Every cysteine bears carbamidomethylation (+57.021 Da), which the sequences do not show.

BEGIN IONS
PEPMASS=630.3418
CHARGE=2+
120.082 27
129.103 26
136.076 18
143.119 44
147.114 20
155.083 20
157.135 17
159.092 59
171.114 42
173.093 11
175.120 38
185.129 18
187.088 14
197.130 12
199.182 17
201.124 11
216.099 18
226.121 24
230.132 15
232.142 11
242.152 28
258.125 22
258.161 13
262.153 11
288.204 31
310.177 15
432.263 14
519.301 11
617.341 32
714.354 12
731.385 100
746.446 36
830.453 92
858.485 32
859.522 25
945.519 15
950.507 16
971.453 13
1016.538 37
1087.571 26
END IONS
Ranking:
- ATAASPLEICVK (secure, 99%)
Modifications: only the fixed ones
Calculated mass: 1258.6591 Da
Intensity explained: 21%
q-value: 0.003
Neutral mass: 1258.669 Da
Peptide ends: one end was not made by the enzyme
Residues whose order the peaks leave open: A1-T2, P6-E8, I9-V11
Assigned peaks: 129.103: y1-H2O | 147.114: y1 | 155.083: b2-H2O | 173.093: b2 | 226.121: b3-H2O | 519.301: y4 | 858.485: y7 | 945.519: y8 | 1016.538: y9 | 1087.571: y10

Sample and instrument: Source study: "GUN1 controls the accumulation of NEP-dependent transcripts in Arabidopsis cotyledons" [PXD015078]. organism=Arabidopsis thaliana. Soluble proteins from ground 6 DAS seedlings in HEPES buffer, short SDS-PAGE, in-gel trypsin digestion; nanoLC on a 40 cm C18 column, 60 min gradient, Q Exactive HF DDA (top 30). Sample details: strain: Col-0; genotype: wild type; material: seedlings (cotyledons); treatment: lincomycin; time: 6 days after sowing; extract: soluble protein fraction. Digestion enzyme: trypsin.